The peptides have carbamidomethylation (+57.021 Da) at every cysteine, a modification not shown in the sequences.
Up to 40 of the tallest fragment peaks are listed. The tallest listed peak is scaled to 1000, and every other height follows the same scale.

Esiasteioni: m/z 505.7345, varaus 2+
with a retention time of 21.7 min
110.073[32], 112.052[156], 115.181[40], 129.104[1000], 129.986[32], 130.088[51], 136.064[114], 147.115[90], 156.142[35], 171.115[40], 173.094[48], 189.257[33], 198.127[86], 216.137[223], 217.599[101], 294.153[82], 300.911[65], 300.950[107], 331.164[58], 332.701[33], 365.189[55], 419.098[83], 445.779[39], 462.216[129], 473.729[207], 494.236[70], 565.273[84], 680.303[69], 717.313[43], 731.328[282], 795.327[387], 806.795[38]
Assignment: SKDDAEAM(ox)K 99%
Cleavages seen: 8 of 8
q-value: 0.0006
Protein match: Large ribosomal subunit protein bL12 (rplL, A0A2R7ZU75)
Protein's organism: Carnobacterium divergens
Neutral mass: 1009.454 Da
Cleavage: one end was not made by the enzyme
Annotation: 129.104 [y1-H2O]; 130.088 [y1-NH3]; 147.115 [y1]; 198.127 [b2-H2O]; 216.137 [b2]; 294.153 [y2]; 331.164 [b3]; 365.189 [y3]; 462.216 [y8++]; 494.236 [y4]; 565.273 [y5]; 680.303 [y6]; 717.313 [b7]; 731.328 [y7-CH4SO]; 795.327 [y7]

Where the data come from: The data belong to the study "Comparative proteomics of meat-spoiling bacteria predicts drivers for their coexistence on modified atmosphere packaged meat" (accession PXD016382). Sample conditions: material: bacterial cells; medium: meat simulation medium; time: exponential growth phase. The digest was prepared with trypsin. The fragmentation method was HCD, and the measurements were made on Q Exactive HF-X.